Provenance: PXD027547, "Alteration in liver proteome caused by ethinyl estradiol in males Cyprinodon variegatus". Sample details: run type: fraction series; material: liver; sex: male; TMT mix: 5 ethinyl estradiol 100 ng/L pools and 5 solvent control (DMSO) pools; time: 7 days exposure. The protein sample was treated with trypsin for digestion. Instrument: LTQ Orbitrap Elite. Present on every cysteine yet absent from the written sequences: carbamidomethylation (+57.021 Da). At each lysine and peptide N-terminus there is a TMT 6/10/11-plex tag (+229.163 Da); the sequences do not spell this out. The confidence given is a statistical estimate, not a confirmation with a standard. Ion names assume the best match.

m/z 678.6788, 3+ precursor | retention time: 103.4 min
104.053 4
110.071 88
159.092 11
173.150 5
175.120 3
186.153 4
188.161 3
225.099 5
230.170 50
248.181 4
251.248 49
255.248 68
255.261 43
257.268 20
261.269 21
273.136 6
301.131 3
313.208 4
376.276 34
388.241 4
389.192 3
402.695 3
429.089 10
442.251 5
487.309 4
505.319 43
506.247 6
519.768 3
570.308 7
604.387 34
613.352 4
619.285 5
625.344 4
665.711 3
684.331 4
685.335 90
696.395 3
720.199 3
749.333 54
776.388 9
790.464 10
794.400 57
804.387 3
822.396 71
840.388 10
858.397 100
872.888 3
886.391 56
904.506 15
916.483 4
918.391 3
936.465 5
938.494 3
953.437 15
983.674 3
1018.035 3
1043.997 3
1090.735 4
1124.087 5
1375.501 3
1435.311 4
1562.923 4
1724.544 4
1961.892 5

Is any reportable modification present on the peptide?
Yes. To report: oxidation on M1.

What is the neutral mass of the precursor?
M = (m/z − 1.00728) × 3 = 2033.015 Da.

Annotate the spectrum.
y1 +K 376.276, y2 +E 505.319, y3 +V 604.387, y4 +W 790.464, y5 +N 904.506, b2 +M(+15.99)E 506.247, b4 +QD 749.333, b5 +H 886.391, y2-18 487.309, b2-64 442.251, b3-64 570.308, b4-64 685.335, b5-64 822.396, b6-64 953.437, a5 858.397, imm. M 104.053, imm. H 110.071, imm. W 159.092, cleaved tag 230.170

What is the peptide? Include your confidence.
{"M(+15.99)EQDHMINWVEK": "high"}

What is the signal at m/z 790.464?
It is y4 at m/z 790.464: the last 4 residues (WVEK), charge 1+.

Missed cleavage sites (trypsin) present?
No missed cleavages.